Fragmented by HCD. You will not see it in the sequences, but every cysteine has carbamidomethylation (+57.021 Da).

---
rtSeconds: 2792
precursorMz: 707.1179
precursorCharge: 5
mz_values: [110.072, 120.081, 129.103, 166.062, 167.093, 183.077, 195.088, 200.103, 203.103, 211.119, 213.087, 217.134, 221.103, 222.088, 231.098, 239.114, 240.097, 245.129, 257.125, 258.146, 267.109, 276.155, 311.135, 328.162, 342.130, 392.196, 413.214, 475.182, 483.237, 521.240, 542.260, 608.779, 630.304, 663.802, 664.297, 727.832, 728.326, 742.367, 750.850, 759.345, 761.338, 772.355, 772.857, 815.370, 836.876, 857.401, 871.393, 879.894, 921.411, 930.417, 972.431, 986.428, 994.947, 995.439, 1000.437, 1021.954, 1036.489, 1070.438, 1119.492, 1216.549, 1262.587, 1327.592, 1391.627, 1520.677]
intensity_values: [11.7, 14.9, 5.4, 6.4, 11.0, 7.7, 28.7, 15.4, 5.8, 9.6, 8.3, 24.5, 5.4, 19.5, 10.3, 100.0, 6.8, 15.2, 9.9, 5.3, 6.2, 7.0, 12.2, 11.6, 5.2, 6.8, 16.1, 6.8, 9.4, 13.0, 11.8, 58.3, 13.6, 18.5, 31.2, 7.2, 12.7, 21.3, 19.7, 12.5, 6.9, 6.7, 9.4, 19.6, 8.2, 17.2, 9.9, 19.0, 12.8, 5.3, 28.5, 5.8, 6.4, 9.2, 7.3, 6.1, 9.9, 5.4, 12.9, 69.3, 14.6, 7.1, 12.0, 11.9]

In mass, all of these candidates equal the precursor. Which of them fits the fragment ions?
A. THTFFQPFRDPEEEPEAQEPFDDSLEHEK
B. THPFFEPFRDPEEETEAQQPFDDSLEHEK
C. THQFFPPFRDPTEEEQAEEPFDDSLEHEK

B

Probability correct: 99%
Fragment matches:
239.11 b2
1216.55 y10
608.78 y10^2+
664.30 y11-NH3^2+
972.43 y8
217.13 internal-PF-CO
742.37 y6
750.85 b12^2+
815.37 b13^2+
879.89 b14^2+
663.80 y11-H2O^2+
857.40 y7
413.21 y3
200.10 internal-AQ
245.13 internal-PF
120.08 immonium F
630.30 b5
521.24 internal-PFFE
1119.49 y9
921.41 b15-H2O^2+
728.33 y12-NH3^2+
759.35 b6
542.26 y4
110.07 immonium H
328.16 internal-AQQ
231.10 internal-ET
257.13 internal-QQ
211.12 a2
772.86 y13^2+ M+1
483.24 b4
213.09 internal-DP
836.88 y14^2+
727.83 y12-H2O^2+
1327.59 y11-NH3
276.16 y2
392.20 internal-PFF
475.18 internal-PFDD
772.36 y13^2+
994.95 b16^2+
267.11 internal-EH
203.10 internal-ET-CO
986.43 b16-NH3^2+
129.10 y1-H2O
221.10 b2-H2O
930.42 b15^2+
258.15 y2-H2O
342.13 internal-DPE